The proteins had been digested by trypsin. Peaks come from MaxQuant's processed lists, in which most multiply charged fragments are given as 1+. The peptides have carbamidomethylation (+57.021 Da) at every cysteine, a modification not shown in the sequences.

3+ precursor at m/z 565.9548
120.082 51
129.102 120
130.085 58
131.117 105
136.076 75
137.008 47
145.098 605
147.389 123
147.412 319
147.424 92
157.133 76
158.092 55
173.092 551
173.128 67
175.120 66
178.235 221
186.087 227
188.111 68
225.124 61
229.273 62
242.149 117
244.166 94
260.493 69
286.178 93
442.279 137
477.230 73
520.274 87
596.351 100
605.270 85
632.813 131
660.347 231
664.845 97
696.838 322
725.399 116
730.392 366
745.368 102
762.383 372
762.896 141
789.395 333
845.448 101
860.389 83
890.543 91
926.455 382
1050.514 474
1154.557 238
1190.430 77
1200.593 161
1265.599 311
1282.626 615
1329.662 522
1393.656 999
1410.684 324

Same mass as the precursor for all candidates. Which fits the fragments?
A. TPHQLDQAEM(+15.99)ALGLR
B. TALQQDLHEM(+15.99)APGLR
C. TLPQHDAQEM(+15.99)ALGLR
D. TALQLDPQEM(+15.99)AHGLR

It's B: TALQQDLHEM(+15.99)APGLR.

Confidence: 0.99
Fragment matches: {"175.120": "y1+", "442.279": "y4+", "660.347": "y6+", "789.395": "y7+", "926.455": "y8+", "520.274": "y9++", "1154.557": "y10+", "1282.626": "y11+", "1410.684": "y12+", "762.383": "y13++", "173.092": "b2+", "286.178": "b3+", "158.092": "y1-NH3+", "596.351": "y6-CH4SO+", "725.399": "y7-CH4SO+", "1265.599": "y11-NH3+", "632.813": "y11-H2O++", "1393.656": "y12-NH3+", "696.838": "y12-H2O++", "730.392": "y13-CH4SO++", "145.098": "a2+", "242.149": "int(LQ)"}